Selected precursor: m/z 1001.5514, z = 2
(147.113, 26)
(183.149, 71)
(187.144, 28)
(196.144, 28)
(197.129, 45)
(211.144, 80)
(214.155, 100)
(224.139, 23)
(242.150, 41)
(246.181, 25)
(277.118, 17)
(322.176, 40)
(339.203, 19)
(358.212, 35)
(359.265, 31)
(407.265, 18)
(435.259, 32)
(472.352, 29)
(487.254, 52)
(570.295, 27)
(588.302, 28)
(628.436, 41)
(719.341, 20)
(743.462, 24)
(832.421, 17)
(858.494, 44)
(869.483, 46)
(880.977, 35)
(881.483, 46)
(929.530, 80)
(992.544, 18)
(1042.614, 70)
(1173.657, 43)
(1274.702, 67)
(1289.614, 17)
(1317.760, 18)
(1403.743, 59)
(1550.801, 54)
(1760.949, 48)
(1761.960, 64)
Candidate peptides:
#1 QLPLFETMLADDGVILVK (high)
Molecular formula: C92H152N20O27S | Calculated mass: 2001.0857 Da | Precursor mass error: +1.3 ppm | Share of listed intensity explained: 85% | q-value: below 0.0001 | Protein match: ADP/GDP-polyphosphate phosphotransferase (Pden_4500, A1BAM0) | Observed mass: 2001.088 Da
Annotated peaks:
147.113: y1
183.149: int LP-CO
211.144: int LP
214.155: a2
224.139: b2-H2O
242.150: b2
246.181: y2
277.118: int FE
322.176: b3-NH3
339.203: b3
358.212: int PLF
359.265: y3
435.259: b4-NH3
472.352: y4
487.254: int PLFE
588.302: int PLFET
628.436: y6
719.341: int PLFETM
743.462: y7
858.494: y8
880.977: y16++
881.483: y16++ 13C
929.530: y9
992.544: precursor-H2O++
1042.614: y10
1173.657: y11
1274.702: y12
1403.743: y13
1550.801: y14
1760.949: y16
1761.960: y16 13C

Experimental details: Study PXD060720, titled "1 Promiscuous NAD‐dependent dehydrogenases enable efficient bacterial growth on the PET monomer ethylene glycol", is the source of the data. This one is from Paracoccus denitrificans SD1. The digesting enzyme was trypsin. Tandem mass spectra were obtained on Orbitrap Exploris 480 by means of HCD fragmentation.